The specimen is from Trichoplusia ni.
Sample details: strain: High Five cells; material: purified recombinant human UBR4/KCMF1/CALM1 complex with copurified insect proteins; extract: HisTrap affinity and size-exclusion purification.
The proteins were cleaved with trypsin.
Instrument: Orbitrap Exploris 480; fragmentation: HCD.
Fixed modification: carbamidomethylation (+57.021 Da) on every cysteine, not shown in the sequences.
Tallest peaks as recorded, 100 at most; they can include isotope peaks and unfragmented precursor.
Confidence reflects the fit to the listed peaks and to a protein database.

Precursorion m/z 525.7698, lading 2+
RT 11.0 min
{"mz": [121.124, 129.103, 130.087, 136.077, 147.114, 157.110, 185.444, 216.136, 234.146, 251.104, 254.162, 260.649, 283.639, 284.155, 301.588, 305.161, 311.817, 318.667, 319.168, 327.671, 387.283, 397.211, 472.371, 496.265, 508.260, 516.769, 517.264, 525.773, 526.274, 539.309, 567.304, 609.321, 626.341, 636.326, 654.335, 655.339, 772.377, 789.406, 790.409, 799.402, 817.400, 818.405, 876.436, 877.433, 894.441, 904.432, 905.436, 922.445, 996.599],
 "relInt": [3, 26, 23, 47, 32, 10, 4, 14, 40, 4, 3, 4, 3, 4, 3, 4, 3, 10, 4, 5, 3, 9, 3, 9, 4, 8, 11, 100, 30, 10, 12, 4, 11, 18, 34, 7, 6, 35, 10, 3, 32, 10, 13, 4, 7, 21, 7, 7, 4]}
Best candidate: RPAGNASYSK
How sure: 99%
Competing matches: n/a
PTMs: none; Formula: C44H71N15O15; Precursor error: -0.3 ppm; Share of listed intensity explained: 90%; Bond coverage: 7 of 9; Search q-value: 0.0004; Protein: Histone deacetylase complex subunit SAP30 homolog (LOC113508515, A0A7E5X2H6); Protein positions: 38-47
Annotation:
- y1, 147.114
- y2, 234.146
- y3, 397.211
- y9, 894.441
- b2, 254.162
- b5, 496.265
- b6, 567.304
- b6 2+, 284.155
- b7, 654.335
- b7 2+, 327.671
- b8, 817.400
- b9, 904.432
- y1-H2O, 129.103
- y1-NH3, 130.087
- y2-H2O, 216.136
- b7-H2O, 636.326
- b7-H2O 2+, 318.667
- a6, 539.309
- a7, 626.341
- a8, 789.406
- a9, 876.436
- p-H2O 2+, 516.769
- p-NH3 2+, 517.264
- p 2+, 525.773
- internal SY, 251.104
- imm Y, 136.077
- b7-H2O 2+ isotope, 319.168
- p 2+ isotope, 526.274
- b7 isotope, 655.339
- a8 isotope, 790.409
- b8 isotope, 818.405
- a9 isotope, 877.433
- b9 isotope, 905.436